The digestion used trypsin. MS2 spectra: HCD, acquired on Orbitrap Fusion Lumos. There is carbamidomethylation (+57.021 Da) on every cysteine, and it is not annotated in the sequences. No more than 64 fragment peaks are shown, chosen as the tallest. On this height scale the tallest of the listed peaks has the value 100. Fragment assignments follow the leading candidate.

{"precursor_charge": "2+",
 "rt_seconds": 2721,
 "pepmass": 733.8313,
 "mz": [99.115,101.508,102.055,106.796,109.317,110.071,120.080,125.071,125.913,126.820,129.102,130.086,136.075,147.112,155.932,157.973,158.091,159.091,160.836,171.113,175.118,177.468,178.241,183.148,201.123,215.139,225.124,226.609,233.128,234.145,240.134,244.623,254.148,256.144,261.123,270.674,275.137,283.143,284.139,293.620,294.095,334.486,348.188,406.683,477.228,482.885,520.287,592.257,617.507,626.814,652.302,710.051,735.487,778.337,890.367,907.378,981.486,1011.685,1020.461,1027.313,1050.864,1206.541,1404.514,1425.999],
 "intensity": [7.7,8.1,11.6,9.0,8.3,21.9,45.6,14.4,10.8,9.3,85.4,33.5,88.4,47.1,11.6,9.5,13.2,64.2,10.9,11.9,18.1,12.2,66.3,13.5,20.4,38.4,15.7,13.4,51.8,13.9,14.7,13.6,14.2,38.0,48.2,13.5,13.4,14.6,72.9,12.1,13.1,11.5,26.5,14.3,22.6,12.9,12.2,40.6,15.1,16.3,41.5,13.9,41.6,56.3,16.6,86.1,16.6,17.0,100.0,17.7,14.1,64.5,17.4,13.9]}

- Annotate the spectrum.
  [(1020.461, "y8"), (136.075, "imm. Y"), (907.378, "y7"), (129.102, "y1-H2O"), (284.139, "internal-PW"), (1206.541, "y9"), (159.091, "imm. W"), (778.337, "y6"), (233.128, "a2"), (261.123, "b2"), (147.112, "y1"), (652.302, "y10++"), (592.257, "y5"), (256.144, "internal-PW-CO"), (130.086, "y1-NH3"), (348.188, "y3"), (477.228, "y4"), (234.145, "y2"), (102.055, "imm. E")]

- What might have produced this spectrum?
  YPWIEWDENSK (firm, 99%)

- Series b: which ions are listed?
  b2.

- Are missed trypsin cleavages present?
  None.